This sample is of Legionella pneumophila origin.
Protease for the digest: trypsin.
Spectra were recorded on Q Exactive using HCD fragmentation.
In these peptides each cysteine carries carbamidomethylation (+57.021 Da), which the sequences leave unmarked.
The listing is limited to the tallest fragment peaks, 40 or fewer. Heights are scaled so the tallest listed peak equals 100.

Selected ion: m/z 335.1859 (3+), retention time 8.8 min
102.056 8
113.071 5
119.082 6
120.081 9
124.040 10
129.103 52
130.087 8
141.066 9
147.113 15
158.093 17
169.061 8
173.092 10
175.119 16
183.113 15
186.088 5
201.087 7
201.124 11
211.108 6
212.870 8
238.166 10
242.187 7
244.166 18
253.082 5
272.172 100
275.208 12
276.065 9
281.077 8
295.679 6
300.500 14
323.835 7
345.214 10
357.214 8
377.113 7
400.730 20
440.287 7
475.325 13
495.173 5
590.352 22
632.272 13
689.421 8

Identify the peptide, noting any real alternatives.
NAEVDSIKK (0.99)

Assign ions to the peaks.
102.056 is imm E, 129.103 is y1-H2O, 130.087 is y1-NH3, 147.113 is y1, 158.093 is a2, 169.061 is b2-NH3, 186.088 is b2, 238.166 is y4++, 275.208 is y2, 295.679 is y5++, 345.214 is y6++, 400.730 is y7-H2O++, 475.325 is y4, 590.352 is y5, 689.421 is y6

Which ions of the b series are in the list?
b2.

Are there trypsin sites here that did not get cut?
1: after K8.

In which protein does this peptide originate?
Thiol:disulfide interchange protein DsbD (dsbD_2, A0A378K5L8), residues 396 to 404; number of other genes with the same peptide: 1.

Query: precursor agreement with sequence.
Theory gives m/z 335.1855; the error is then +1.3 ppm.